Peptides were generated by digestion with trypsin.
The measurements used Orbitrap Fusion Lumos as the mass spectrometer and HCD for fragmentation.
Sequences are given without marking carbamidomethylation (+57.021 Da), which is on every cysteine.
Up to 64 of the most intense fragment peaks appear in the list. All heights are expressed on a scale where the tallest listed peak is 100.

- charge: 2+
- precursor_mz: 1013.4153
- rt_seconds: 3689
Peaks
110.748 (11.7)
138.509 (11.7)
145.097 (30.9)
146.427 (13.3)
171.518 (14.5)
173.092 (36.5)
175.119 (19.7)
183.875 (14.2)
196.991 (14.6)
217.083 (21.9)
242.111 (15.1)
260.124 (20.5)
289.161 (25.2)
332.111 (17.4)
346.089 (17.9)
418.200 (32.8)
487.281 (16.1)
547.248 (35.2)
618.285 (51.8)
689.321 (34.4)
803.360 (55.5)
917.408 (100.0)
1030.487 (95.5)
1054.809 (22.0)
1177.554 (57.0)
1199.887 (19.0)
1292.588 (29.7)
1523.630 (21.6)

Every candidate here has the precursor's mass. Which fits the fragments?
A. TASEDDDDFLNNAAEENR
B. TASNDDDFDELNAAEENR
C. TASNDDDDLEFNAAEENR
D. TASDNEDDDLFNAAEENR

Option A. b and y ions that find a matching peak: 13 for A, 9 for B, 9 for C and 9 for D.

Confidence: 99%
Peak annotations: y1 (175.119) | y2 (289.161) | y3 (418.200) | y4 (547.248) | y5 (618.285) | y6 (689.321) | y7 (803.360) | y8 (917.408) | y9 (1030.487) | y10 (1177.554) | y11 (1292.588) | b2 (173.092) | b3 (260.124) | b3-H2O (242.111) | a2 (145.097) | int. SE (217.083) | int. SED (332.111) | int. DDD (346.089)